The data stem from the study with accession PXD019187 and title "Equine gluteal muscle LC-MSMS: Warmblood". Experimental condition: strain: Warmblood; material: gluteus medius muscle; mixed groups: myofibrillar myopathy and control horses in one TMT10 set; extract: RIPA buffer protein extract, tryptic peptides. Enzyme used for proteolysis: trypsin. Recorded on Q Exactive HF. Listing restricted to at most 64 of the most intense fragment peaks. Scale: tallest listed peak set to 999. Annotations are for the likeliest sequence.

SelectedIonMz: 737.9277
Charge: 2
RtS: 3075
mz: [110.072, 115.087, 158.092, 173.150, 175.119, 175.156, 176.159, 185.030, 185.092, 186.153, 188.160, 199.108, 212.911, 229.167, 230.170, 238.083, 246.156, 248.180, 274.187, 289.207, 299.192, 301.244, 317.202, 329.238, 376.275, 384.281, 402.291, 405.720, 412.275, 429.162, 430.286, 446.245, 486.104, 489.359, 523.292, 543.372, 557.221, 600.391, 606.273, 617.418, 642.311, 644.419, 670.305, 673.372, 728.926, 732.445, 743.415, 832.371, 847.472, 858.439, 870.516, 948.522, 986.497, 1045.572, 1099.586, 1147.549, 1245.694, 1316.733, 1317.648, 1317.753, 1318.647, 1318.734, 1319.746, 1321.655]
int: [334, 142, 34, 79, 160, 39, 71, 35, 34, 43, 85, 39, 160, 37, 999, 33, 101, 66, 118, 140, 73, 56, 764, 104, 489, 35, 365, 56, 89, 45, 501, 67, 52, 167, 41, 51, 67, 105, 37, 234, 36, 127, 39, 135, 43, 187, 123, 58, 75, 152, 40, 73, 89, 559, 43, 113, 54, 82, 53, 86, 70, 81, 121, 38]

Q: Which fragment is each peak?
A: 376.275 is y1 +K(+229.16); 489.359 is y2 +I; 617.418 is y3 +Q; 732.445 is y4 +D; 847.472 is y5 +D; 948.522 is y6 +T; 1045.572 is y7 +P; 523.292 is y7^2; 317.202 is b1 +(+229.16)-S; 430.286 is b2 +I; 743.415 is b5 +PTD; 858.439 is b6 +D; 986.497 is b7 +Q; 1099.586 is b8 +I; 600.391 is y3-NH3; 412.275 is b2-H2O; 289.207 is a1; 402.291 is a2; 728.926 is parent-H2O^2; 199.108 is internal PT; 429.162 is internal PTDD; 557.221 is internal PTDDQ; 670.305 is internal PTDDQI; 230.170 is intact tag

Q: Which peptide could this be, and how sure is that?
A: (+229.16)-SIPTDDQIK(+229.16)
Confidence in the match: confident, 99%
Alternatives: none

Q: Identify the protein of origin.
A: NAD(P)H dehydrogenase [quinone] 1 (NQO1, A0A9L0SG59), residues 282 to 290.